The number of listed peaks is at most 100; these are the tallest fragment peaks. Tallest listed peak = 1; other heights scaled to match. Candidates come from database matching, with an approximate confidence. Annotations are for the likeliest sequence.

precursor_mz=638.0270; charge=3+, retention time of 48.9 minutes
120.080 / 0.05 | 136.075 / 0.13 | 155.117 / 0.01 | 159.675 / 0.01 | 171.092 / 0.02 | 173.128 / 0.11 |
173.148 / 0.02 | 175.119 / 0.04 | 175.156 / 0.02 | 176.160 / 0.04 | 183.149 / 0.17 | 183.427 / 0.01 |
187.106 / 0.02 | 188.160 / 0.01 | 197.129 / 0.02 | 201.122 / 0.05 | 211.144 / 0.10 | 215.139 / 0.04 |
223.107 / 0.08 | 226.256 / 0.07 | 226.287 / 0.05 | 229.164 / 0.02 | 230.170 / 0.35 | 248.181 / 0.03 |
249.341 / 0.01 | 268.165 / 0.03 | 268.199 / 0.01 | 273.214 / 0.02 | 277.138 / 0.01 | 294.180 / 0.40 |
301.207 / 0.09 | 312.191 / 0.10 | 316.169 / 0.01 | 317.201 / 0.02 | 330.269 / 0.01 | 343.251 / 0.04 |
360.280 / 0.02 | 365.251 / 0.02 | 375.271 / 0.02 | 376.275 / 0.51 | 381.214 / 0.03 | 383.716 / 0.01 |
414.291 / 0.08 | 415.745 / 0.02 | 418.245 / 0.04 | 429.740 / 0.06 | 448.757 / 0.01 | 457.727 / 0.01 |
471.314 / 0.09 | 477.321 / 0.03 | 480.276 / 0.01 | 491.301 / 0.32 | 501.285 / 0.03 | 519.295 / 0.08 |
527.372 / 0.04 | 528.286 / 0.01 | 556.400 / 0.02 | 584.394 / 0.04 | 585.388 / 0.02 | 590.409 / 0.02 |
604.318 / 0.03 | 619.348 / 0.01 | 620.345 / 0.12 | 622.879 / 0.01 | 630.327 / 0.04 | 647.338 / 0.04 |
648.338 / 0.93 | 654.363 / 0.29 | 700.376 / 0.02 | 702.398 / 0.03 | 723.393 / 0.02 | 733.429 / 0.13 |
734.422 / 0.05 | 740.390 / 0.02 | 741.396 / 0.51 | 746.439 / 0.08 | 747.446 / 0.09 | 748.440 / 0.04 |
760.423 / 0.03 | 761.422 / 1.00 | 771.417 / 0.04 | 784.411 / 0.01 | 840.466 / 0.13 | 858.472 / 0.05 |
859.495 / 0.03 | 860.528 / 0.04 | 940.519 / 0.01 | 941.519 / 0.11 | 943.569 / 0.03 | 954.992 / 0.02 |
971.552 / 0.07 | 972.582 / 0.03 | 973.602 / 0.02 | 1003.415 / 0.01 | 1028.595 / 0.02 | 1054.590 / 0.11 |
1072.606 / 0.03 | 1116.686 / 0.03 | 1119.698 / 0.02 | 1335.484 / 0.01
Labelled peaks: y(1) (376.28); y(2) (491.30); y(3) (654.36); y(4) (741.40); y(5) (840.47); y(6) (941.52); y(7) (1054.59); b(1) (317.20); b(2) (418.25); b(3) (519.30); b(4) (648.34); b(5) (761.42); b(6) (858.47); b(7) (971.55); b(8) (1072.61); b(3)-H2O (501.29); b(4)-H2O (630.33); a(4) (620.35); a(5) (733.43); a(7) (943.57); internal-TV-CO (173.13); internal-LP-CO (183.15); internal-VS (187.11); internal-LT-H2O (197.13); internal-TV (201.12); internal-LP (211.14); internal-LT (215.14); internal-PLT-H2O (294.18); internal-PLT (312.19); imm Y (136.08); intact tag (230.17)
Best hit: (tmt)-STTELPLTVSYDK(tmt) (0.99)
Precursor error: -0.8 ppm | Explained intensity: 74% | Bonds covered: 12 of 12 | Organism: Homo sapiens | Precursor neutral mass: 1911.059 Da | Stretches of unproven order: none

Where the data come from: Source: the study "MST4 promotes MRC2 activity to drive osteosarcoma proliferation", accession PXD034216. organism=Homo sapiens. Sample details: strain: SaOS-2; material: osteosarcoma cells; tmt mix: MST4 overexpression and empty vector control, three replicates each. The protease here was trypsin. MS/MS on Orbitrap Fusion, fragmentation by HCD.